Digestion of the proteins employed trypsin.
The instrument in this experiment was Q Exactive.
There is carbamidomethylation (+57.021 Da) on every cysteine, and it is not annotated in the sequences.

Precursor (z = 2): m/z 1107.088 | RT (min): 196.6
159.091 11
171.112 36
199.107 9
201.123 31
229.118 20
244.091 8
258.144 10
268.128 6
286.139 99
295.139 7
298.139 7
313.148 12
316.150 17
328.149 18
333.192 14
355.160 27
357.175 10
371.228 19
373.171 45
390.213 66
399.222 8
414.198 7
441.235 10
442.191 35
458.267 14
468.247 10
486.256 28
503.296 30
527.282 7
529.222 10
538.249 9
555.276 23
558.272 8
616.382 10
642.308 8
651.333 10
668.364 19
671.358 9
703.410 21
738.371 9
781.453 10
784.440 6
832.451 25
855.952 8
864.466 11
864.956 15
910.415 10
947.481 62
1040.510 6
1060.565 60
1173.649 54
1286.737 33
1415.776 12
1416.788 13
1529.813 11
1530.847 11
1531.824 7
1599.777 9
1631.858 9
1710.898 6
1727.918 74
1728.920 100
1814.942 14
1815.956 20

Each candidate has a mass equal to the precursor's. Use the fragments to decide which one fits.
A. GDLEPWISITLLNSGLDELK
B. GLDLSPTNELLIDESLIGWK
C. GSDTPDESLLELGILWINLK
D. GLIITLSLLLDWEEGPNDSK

B. Matched b and y ion counts: 1 for A, 21 for B, 0 for C and 1 for D.

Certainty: 99%
Assignments: immonium W 159.091, b2 171.112, int(PT) 199.107, int(LS) 201.123, int(LD) 229.118, int(NE) 244.091, a3 258.144, b3-H2O 268.128, b3 286.139, int(PTN-H2O) 295.139, int(DLS-H2O) 298.139, int(PTN) 313.148, int(DLS) 316.150, y2 333.192, int(NEL) 357.175, a4 371.228, y3 390.213, b4 399.222, int(PTNE) 442.191, b5-H2O 468.247, b5 486.256, y4 503.296, int(PTNEL) 555.276, y5 616.382, int(PTNELL) 668.364, y6 703.410, y7 832.451, y15-NH3++ 855.952, y15++ 864.466, b9-NH3 910.415, y8 947.481, b10 1040.510, y9 1060.565, y10 1173.649, y11 1286.737, y12 1415.776, y12 M+1 1416.788, y13 1529.813, b16 1710.898, y15 1727.918, y15 M+1 1728.920, y16 1814.942, y16 M+1 1815.956